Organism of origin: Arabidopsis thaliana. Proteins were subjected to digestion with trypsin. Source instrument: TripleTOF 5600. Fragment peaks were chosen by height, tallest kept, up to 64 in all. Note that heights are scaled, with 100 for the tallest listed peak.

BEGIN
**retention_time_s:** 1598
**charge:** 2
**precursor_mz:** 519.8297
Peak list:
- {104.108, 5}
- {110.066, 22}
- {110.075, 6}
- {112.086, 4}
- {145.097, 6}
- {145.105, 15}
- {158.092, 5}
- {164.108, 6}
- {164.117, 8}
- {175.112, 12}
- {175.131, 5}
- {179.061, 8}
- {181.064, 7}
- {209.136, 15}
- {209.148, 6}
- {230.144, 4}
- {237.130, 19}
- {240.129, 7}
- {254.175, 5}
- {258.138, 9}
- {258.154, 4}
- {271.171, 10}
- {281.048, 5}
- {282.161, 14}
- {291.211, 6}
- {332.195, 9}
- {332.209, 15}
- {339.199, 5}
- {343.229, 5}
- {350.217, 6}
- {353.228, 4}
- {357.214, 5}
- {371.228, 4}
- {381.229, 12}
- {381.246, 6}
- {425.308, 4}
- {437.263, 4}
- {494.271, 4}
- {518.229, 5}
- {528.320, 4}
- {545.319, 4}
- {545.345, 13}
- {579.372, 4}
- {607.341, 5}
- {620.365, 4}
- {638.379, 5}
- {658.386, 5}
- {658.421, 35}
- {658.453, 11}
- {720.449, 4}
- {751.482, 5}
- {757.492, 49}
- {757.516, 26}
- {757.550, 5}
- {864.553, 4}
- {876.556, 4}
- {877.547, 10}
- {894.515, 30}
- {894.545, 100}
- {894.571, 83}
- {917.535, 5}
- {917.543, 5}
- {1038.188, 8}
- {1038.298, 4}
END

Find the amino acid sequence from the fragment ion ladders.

Converting the precursor at m/z 519.8297 (2+) to neutral mass gives 1037.645 Da.

y ions read from the C-terminal end; the starting point is water plus a proton (19.018):
y? 545.345: +526.327 = a stretch that the mass alone does not identify
y? 658.421: +113.076 = L/I
y? 757.492: +99.071 = V
MH+ exceeds the last y ion by 281.16, corresponding to H with the terminal +144.10

We read the b series from the N-terminus, starting from a proton (1.007):
b2 381.229: +380.222 = a gap (could be H + V, after taking off the terminal +144.10, in either order)
b? 638.379: +257.150 = a gap (could be R + T, in either order)
b? 864.553: +226.174 = maybe L/I + L/I
How far from the last b ion to MH+ minus water? 156.09 = R

Given the precursor mass, the b ion at 638.379 and the y ion at 545.345 break bonds that are 144.06 apart: a gap (could be G + S, in either order)

Putting the steps together: (itraq4)-HVL[gap 144.06][gap 226.174]R. This is not a full sequence. L = Leu or Ile.

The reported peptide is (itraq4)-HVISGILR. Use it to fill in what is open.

144.06 = SG (calculated 144.053)
226.174 = IL (calculated 226.168)
Peptide mass: 1037.647 Da (calculated).

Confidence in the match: 90%
Also possible: (itraq4)-HVLSGLIR [5%]
Explained peaks, taking the likeliest candidate: 112.09 is imm(R-NH3); 158.09 is y_1-NH3; 254.18 is a_1; 271.17 is y_2-NH3; 381.23 is b_2; 528.32 is y_5-NH3; 545.35 is y_5; 620.37 is b_5-H2O; 638.38 is b_5; 658.42 is y_6; 757.49 is y_7; 864.55 is b_7